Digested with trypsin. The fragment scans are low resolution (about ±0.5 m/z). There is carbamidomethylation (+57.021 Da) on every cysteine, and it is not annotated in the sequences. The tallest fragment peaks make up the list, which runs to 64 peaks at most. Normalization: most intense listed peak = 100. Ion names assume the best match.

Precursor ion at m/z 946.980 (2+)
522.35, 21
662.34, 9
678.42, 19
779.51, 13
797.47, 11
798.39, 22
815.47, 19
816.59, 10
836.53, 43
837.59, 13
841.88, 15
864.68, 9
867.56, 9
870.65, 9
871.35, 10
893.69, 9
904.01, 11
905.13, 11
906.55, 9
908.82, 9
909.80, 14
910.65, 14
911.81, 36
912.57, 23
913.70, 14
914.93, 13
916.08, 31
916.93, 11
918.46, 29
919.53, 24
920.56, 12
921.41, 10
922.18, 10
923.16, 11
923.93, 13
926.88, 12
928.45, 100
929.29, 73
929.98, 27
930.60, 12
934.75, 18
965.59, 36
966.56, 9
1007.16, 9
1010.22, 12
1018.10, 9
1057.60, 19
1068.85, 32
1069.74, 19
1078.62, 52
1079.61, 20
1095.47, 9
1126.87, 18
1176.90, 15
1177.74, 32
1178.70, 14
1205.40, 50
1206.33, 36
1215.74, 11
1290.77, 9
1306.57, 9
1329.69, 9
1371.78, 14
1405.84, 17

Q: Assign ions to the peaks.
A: 522.35 y4 | 678.42 y6 +GV | 779.51 y7 +T | 836.53 y8 +G | 965.59 y9 +E | 1078.62 y10 +I | 1177.74 y11 +V | 1290.77 y12 +L | 1405.84 y13 +D | 815.47 b7 | 928.45 b8 +I | 1057.60 b9 +E | 1215.74 b11 +GT | 1371.78 b13 +GV | 797.47 b7-H2O | 798.39 b7-NH3 | 816.59 b7+i | 837.59 y8+i | 929.29 b8+i | 966.56 y9+i | 1079.61 y10+i | 1178.70 y11+i

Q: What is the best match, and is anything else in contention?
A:
1. EMNIDLVIEGTGVFIDK (prob. 0.99)

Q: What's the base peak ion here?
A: The peak at m/z 928.45 is b8: the first 8 residues (EMNIDLVI), charge 1+.